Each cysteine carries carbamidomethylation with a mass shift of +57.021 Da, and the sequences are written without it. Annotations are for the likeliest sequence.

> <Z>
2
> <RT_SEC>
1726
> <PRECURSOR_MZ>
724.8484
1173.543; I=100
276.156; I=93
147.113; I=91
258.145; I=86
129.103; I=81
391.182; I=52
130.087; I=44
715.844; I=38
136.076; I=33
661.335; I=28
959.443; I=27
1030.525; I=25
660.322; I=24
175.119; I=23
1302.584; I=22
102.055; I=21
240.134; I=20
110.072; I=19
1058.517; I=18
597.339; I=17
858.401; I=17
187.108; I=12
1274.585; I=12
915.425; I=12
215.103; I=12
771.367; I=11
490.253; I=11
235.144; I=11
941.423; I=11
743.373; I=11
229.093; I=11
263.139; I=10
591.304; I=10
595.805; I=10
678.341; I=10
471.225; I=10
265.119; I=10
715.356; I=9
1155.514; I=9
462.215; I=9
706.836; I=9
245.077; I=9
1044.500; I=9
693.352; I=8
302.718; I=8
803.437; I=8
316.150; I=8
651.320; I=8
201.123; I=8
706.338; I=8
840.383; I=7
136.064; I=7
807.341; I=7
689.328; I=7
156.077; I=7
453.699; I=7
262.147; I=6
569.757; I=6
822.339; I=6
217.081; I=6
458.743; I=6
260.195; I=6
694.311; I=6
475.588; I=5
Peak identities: [(147.11, "y1"), (276.16, "y2"), (391.18, "y3"), (490.25, "y4"), (591.30, "y5"), (678.34, "y6"), (595.81, "y10++"), (660.32, "y11++"), (771.37, "b6"), (858.40, "b7"), (959.44, "b8"), (1058.52, "b9"), (1173.54, "b10"), (1302.58, "b11"), (129.10, "y1-H2O"), (130.09, "y1-NH3"), (258.15, "y2-H2O"), (651.32, "y11-H2O++"), (840.38, "b7-H2O"), (941.42, "b8-H2O"), (471.23, "b8-H2O++"), (1155.51, "b10-H2O"), (102.06, "a1"), (743.37, "a6"), (1030.53, "a9"), (1274.59, "a11"), (715.84, "precursor-H2O++"), (187.11, "int(VD-CO)"), (201.12, "int(LS)"), (215.10, "int(VD)"), (217.08, "int(DE-CO)"), (245.08, "int(DE)"), (316.15, "int(TVD)")]
Sequences that fit:
- EERENLSTVDEK | high
Modifications: none; Formula: C58H97N17O26; Calculated mass: 1447.6791 Da; Error: +2.2 ppm; Bond coverage: 8 of 11; Protein: Proteoglycan 4 (CELE_ZC449.5, Q23330); Residues: 449-460; Measured neutral mass: 1447.682 Da; Order not shown by the fragments: R3-L6

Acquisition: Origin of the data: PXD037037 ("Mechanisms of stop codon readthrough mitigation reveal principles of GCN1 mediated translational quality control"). Organisms in this study: Caenorhabditis elegans and Homo sapiens. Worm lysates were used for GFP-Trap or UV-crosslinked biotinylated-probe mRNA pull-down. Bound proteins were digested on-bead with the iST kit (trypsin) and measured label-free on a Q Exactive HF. The digest was prepared with trypsin. Instrument: Q Exactive HF (fragmentation by HCD).